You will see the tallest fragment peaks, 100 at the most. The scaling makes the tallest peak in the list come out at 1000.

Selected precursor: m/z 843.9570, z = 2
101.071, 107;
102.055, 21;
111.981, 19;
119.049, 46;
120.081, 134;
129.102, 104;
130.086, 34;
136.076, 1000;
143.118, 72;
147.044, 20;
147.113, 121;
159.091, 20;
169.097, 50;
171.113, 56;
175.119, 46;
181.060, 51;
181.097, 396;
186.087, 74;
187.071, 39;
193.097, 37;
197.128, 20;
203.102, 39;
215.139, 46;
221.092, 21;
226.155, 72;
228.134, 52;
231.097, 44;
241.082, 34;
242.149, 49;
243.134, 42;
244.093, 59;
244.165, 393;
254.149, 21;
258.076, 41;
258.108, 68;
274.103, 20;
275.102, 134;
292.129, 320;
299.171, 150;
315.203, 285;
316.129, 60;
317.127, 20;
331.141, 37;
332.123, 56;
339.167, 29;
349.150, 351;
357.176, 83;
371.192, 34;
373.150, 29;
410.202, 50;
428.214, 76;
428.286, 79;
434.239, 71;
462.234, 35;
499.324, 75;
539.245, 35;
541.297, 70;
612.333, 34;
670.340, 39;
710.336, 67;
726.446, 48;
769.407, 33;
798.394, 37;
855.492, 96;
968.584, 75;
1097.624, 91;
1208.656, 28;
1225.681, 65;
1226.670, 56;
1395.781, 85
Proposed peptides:
1) YQGLQEIENLAIAPK - very high, 99%
PTMs: none; Mass error: +0.4 ppm; Bonds covered: 12 of 14; From protein: NAD-dependent epimerase/dehydratase domain-containing protein (Synpcc7942_1087, Q31PA2); Organism: Synechococcus elongatus; Observed mass: 1685.899 Da; Order not shown by the fragments: Y1-Q2, N9-L10
Assignments:
mz,ion
147.113,y1
244.165,y2
315.203,y3
428.286,y4
499.324,y5
726.446,y7
855.492,y8
968.584,y9
1097.624,y10
1225.681,y11
1395.781,y13
292.129,b2
349.150,b3
462.234,b4
129.102,y1-H2O
130.086,y1-NH3
226.155,y2-H2O
1208.656,y11-NH3
275.102,b2-NH3
331.141,b3-H2O
332.123,b3-NH3
434.239,a4
143.118,internal-GL-CO
169.097,internal-AP
171.113,internal-GL
186.087,internal-QG
215.139,internal-EI-CO
228.134,internal-NL
242.149,internal-LQ
243.134,internal-EI
244.093,internal-EN
258.108,internal-QE
299.171,internal-QGL
339.167,internal-IEN-H2O
357.176,internal-IEN
371.192,internal-LQE
428.214,internal-GLQE
101.071,immonium Q
102.055,immonium E
136.076,immonium Y

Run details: The sample comes from Synechococcus elongatus PCC 7942 = FACHB-805. The study examines how thylakoid membranes and photosynthetic complexes are formed in the cyanobacterium Synechococcus elongatus PCC 7942. Thylakoid biogenesis was modulated by light: cultures were grown 14 days under growth light or high light, then the high-light culture was moved to low light for 5 days. Thylakoid membrane proteomes were compared across these stages by label-free quantification. Sample details: strain: PCC 7942; material: isolated thylakoid membranes; genotype: wild type; medium: BG11; treatment: growth light (40 µmol photons m-2 s-1); time: 14 days. Digestion: trypsin. Data were collected on Q Exactive.